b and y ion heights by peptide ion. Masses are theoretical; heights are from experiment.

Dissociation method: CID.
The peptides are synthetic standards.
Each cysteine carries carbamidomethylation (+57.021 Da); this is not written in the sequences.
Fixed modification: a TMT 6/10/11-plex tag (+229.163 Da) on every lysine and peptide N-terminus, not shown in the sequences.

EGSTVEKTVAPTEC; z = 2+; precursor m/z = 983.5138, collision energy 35
moz=359.213; y=0.06; ann=b1
moz=409.139; y=0.04; ann=y3
moz=416.234; y=0.06; ann=b2
moz=506.192; y=0.29; ann=y4
moz=567.805; y=0.03; ann=y8^2
moz=577.229; y=0.08; ann=y5
moz=595.345; y=0.06; ann=b7^2
moz=604.314; y=0.08; ann=b4
moz=632.326; y=0.03; ann=y9^2
moz=645.869; y=0.31; ann=b8^2
moz=676.297; y=0.04; ann=y6
moz=681.860; y=0.19; ann=y10^2
moz=695.403; y=0.45; ann=b9^2
moz=703.382; y=0.03; ann=b5
moz=730.922; y=1.00; ann=b10^2
moz=775.900; y=0.01; ann=y12^2
moz=777.345; y=0.13; ann=y7
moz=779.448; y=0.10; ann=b11^2
moz=804.411; y=0.01; ann=y13^2
moz=829.972; y=0.29; ann=b12^2
moz=832.425; y=0.17; ann=b6
moz=894.493; y=0.69; ann=b13^2
moz=1134.603; y=0.08; ann=y8
moz=1189.683; y=0.06; ann=b7
moz=1263.645; y=0.08; ann=y9
moz=1290.731; y=0.08; ann=b8
moz=1362.714; y=0.04; ann=y10
moz=1389.799; y=0.19; ann=b9
moz=1460.836; y=0.32; ann=b10
moz=1463.761; y=0.01; ann=y11
moz=1550.793; y=0.03; ann=y12
moz=1607.815; y=0.19; ann=y13
moz=1658.937; y=0.01; ann=b12

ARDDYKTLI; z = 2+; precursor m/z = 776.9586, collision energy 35
moz=301.207; y=0.03; ann=b1
moz=344.185; y=0.02; ann=b4^2
moz=433.781; y=0.01; ann=y5^2
moz=457.308; y=0.12; ann=b2
moz=572.335; y=0.31; ann=b3
moz=604.345; y=0.23; ann=b6^2
moz=626.859; y=0.06; ann=y8^2
moz=654.869; y=0.20; ann=b7^2
moz=687.362; y=1.00; ann=b4
moz=703.492; y=0.13; ann=y4
moz=711.411; y=0.89; ann=b8^2
moz=850.426; y=0.05; ann=b5
moz=866.555; y=0.90; ann=y5
moz=981.582; y=0.36; ann=y6
moz=1096.609; y=0.11; ann=y7
moz=1252.710; y=0.01; ann=y8

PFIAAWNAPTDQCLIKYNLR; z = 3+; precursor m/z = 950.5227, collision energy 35
moz=402.246; y=0.05; ann=y3
moz=474.291; y=0.22; ann=b2
moz=518.329; y=0.05; ann=y6^2
moz=565.309; y=0.11; ann=y4
moz=574.871; y=0.05; ann=y7^2
moz=587.375; y=0.24; ann=b3
moz=654.887; y=0.11; ann=y8^2
moz=658.413; y=0.35; ann=b4
moz=718.916; y=0.92; ann=y9^2
moz=729.450; y=0.41; ann=b5
moz=776.429; y=0.14; ann=y10^2
moz=826.953; y=0.03; ann=y11^2
moz=875.480; y=0.95; ann=y12^2
moz=910.998; y=0.51; ann=y13^2
moz=915.529; y=0.76; ann=b6
moz=922.567; y=1.00; ann=y5
moz=968.020; y=0.19; ann=y14^2
moz=1029.572; y=0.27; ann=b7
moz=1035.651; y=0.14; ann=y6
moz=1061.059; y=0.16; ann=y15^2
moz=1096.578; y=0.16; ann=y16^2
moz=1100.609; y=0.46; ann=b8
moz=1132.096; y=0.32; ann=y17^2
moz=1143.130; y=0.14; ann=b16^2
moz=1148.735; y=0.11; ann=y7
moz=1188.638; y=0.22; ann=y18^2
moz=1224.661; y=0.05; ann=b17^2
moz=1262.173; y=0.14; ann=y19^2
moz=1281.683; y=0.14; ann=b18^2
moz=1298.709; y=0.03; ann=b10
moz=1308.766; y=0.05; ann=y8
moz=1338.225; y=0.35; ann=b19^2
moz=1413.736; y=0.38; ann=b11
moz=1436.824; y=0.14; ann=y9
moz=1749.952; y=0.19; ann=y12
moz=1935.032; y=0.03; ann=y14

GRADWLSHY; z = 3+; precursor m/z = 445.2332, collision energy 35
moz=182.081; y=0.14; ann=y1
moz=222.150; y=0.02; ann=b2^2
moz=257.669; y=0.01; ann=b3^2
moz=315.182; y=0.76; ann=b4^2
moz=319.140; y=0.06; ann=y2
moz=406.172; y=0.04; ann=y3
moz=408.222; y=0.05; ann=b5^2
moz=464.764; y=0.11; ann=b6^2
moz=508.280; y=0.62; ann=b7^2
moz=519.256; y=0.02; ann=y4
moz=524.254; y=0.02; ann=y8^2
moz=576.809; y=1.00; ann=b8^2
moz=629.357; y=0.01; ann=b4
moz=705.336; y=0.17; ann=y5
moz=1015.552; y=0.01; ann=b7

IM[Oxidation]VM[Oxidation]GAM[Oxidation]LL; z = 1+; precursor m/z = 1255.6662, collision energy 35
moz=490.290; y=0.09; ann=b2
moz=589.358; y=0.18; ann=b3
moz=667.315; y=0.03; ann=y6
moz=736.393; y=0.24; ann=b4
moz=766.384; y=0.02; ann=y7
moz=793.415; y=0.07; ann=b5
moz=864.452; y=0.34; ann=b6
moz=913.419; y=0.10; ann=y8
moz=1011.487; y=0.37; ann=b7
moz=1124.572; y=1.00; ann=b8

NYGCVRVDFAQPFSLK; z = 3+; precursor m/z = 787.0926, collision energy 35
moz=344.213; y=0.06; ann=b1
moz=376.276; y=0.33; ann=y1
moz=410.760; y=0.04; ann=y5^2
moz=474.789; y=0.02; ann=y6^2
moz=489.360; y=0.11; ann=y2
moz=490.253; y=0.14; ann=b6^2
moz=507.276; y=0.05; ann=b2
moz=539.787; y=0.04; ann=b7^2
moz=564.298; y=0.04; ann=b3
moz=576.392; y=0.22; ann=y3
moz=583.842; y=0.01; ann=y8^2
moz=597.300; y=1.00; ann=b8^2
moz=641.356; y=0.02; ann=y9^2
moz=670.835; y=0.13; ann=b9^2
moz=690.890; y=0.03; ann=y10^2
moz=706.353; y=0.15; ann=b10^2
moz=723.460; y=0.15; ann=y4
moz=724.329; y=0.16; ann=b4
moz=768.940; y=0.68; ann=y11^2
moz=770.382; y=0.53; ann=b11^2
moz=818.909; y=0.07; ann=b12^2
moz=820.513; y=0.57; ann=y5
moz=823.397; y=0.11; ann=b5
moz=892.443; y=0.10; ann=b13^2
moz=898.490; y=0.04; ann=y13^2
moz=927.001; y=0.19; ann=y14^2
moz=935.959; y=0.06; ann=b14^2
moz=948.572; y=0.04; ann=y6
moz=979.498; y=0.05; ann=b6
moz=992.501; y=0.13; ann=b15^2
moz=1008.532; y=0.16; ann=y15^2
moz=1019.609; y=0.06; ann=y7
moz=1078.567; y=0.02; ann=b7
moz=1166.677; y=0.22; ann=y8
moz=1193.594; y=0.04; ann=b8
moz=1281.704; y=0.01; ann=y9
moz=1380.772; y=0.02; ann=y10
moz=1411.699; y=0.03; ann=b10
moz=1539.758; y=0.05; ann=b11

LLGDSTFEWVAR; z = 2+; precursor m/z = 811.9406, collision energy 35
moz=246.156; y=0.01; ann=y2
moz=343.254; y=0.32; ann=b1
moz=345.224; y=0.02; ann=y3
moz=456.338; y=0.22; ann=b2
moz=513.360; y=0.08; ann=b3
moz=531.304; y=0.51; ann=y4
moz=628.387; y=0.98; ann=b4
moz=660.346; y=0.04; ann=y5
moz=715.419; y=0.07; ann=b5
moz=816.466; y=0.06; ann=b6
moz=908.462; y=0.05; ann=y7
moz=963.535; y=0.08; ann=b7
moz=995.495; y=1.00; ann=y8
moz=1092.578; y=0.58; ann=b8
moz=1110.521; y=0.09; ann=y9
moz=1167.543; y=0.44; ann=y10
moz=1278.657; y=0.11; ann=b9
moz=1280.627; y=0.45; ann=y11
moz=1377.725; y=0.09; ann=b10
moz=1448.762; y=0.12; ann=b11

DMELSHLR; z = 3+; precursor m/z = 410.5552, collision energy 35
moz=175.119; y=0.08; ann=y1
moz=213.135; y=0.34; ann=y3^2
moz=256.651; y=0.42; ann=y4^2
moz=288.203; y=0.31; ann=y2
moz=313.193; y=0.52; ann=y5^2
moz=345.197; y=0.17; ann=b1
moz=377.714; y=0.02; ann=y6^2
moz=425.262; y=0.52; ann=y3
moz=443.234; y=0.16; ann=y7^2
moz=471.731; y=0.14; ann=b6^2
moz=476.238; y=0.28; ann=b2
moz=512.294; y=0.96; ann=y4
moz=528.273; y=0.06; ann=b7^2
moz=605.280; y=1.00; ann=b3
moz=625.378; y=0.18; ann=y5
moz=718.364; y=0.22; ann=b4
moz=754.421; y=0.01; ann=y6
moz=805.396; y=0.07; ann=b5

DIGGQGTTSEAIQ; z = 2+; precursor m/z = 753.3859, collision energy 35
moz=260.160; y=0.10; ann=y2
moz=331.198; y=0.05; ann=y3
moz=345.197; y=0.24; ann=b1
moz=458.281; y=0.12; ann=b2
moz=460.240; y=0.07; ann=y4
moz=515.303; y=0.12; ann=b3
moz=547.272; y=0.15; ann=y5
moz=572.324; y=0.15; ann=b4
moz=648.320; y=0.12; ann=y6
moz=700.383; y=0.32; ann=b5
moz=806.389; y=0.22; ann=y8
moz=858.452; y=0.17; ann=b7
moz=934.448; y=0.05; ann=y9
moz=959.500; y=0.22; ann=b8
moz=991.469; y=0.05; ann=y10
moz=1046.532; y=0.12; ann=b9
moz=1048.491; y=0.17; ann=y11
moz=1161.575; y=0.17; ann=y12
moz=1175.574; y=0.27; ann=b10
moz=1246.611; y=0.61; ann=b11
moz=1359.695; y=1.00; ann=b12

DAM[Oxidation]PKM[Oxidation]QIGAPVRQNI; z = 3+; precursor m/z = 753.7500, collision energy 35
moz=703.383; y=0.40; ann=b8^2
moz=726.426; y=1.00; ann=y6
moz=848.990; y=0.20; ann=y13^2
moz=854.484; y=0.20; ann=y8
moz=958.026; y=0.20; ann=y15^2

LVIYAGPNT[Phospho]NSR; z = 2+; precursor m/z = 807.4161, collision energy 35
moz=262.151; y=0.01; ann=y2
moz=343.254; y=0.08; ann=b1
moz=376.194; y=0.33; ann=y3
moz=384.655; y=0.01; ann=y6^2
moz=413.166; y=0.08; ann=y7^2
moz=442.323; y=0.16; ann=b2
moz=555.407; y=0.12; ann=b3
moz=557.208; y=0.03; ann=y4
moz=586.758; y=0.02; ann=y10^2
moz=671.251; y=0.07; ann=y5
moz=718.470; y=0.98; ann=b4
moz=768.304; y=1.00; ann=y6
moz=789.507; y=0.24; ann=b5
moz=825.325; y=0.08; ann=y7
moz=846.529; y=0.44; ann=b6
moz=896.362; y=0.45; ann=y8
moz=943.581; y=0.02; ann=b7
moz=1057.624; y=0.02; ann=b8
moz=1059.426; y=0.08; ann=y9
moz=1172.510; y=0.03; ann=y10
moz=1238.638; y=0.11; ann=b9
moz=1271.578; y=0.03; ann=y11
moz=1439.713; y=0.04; ann=b11

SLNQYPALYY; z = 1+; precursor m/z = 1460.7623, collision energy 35
moz=430.286; y=0.02; ann=b2
moz=544.329; y=0.10; ann=b3
moz=626.318; y=0.03; ann=y5
moz=672.388; y=0.39; ann=b4
moz=789.382; y=0.03; ann=y6
moz=835.451; y=1.00; ann=b5
moz=932.504; y=0.05; ann=b6
moz=1003.541; y=0.33; ann=b7
moz=1116.625; y=0.77; ann=b8
moz=1279.688; y=0.79; ann=b9

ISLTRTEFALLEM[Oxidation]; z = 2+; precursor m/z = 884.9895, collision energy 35
moz=343.254; y=0.03; ann=b1
moz=515.808; y=0.05; ann=b7^2
moz=543.370; y=0.14; ann=b3
moz=589.343; y=0.03; ann=b8^2
moz=592.301; y=0.05; ann=y5
moz=613.808; y=0.08; ann=y10^2
moz=624.861; y=0.11; ann=b9^2
moz=681.403; y=0.32; ann=b10^2
moz=737.945; y=0.51; ann=b11^2
moz=739.370; y=0.08; ann=y6
moz=800.519; y=0.03; ann=b5
moz=802.466; y=1.00; ann=b12^2
moz=901.567; y=0.24; ann=b6
moz=1030.609; y=0.05; ann=b7
moz=1177.678; y=0.03; ann=b8
moz=1226.609; y=0.03; ann=y10
moz=1248.715; y=0.05; ann=b9
moz=1361.799; y=0.08; ann=b10
moz=1426.725; y=0.05; ann=y12
moz=1474.883; y=0.08; ann=b11

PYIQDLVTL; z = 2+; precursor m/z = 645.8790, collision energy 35
moz=233.150; y=0.33; ann=y2
moz=332.218; y=0.03; ann=y3
moz=490.286; y=0.03; ann=b2
moz=560.329; y=0.07; ann=y5
moz=603.370; y=0.13; ann=b3
moz=731.429; y=0.03; ann=b4
moz=846.456; y=0.07; ann=b5
moz=959.540; y=0.17; ann=b6
moz=1058.608; y=1.00; ann=b7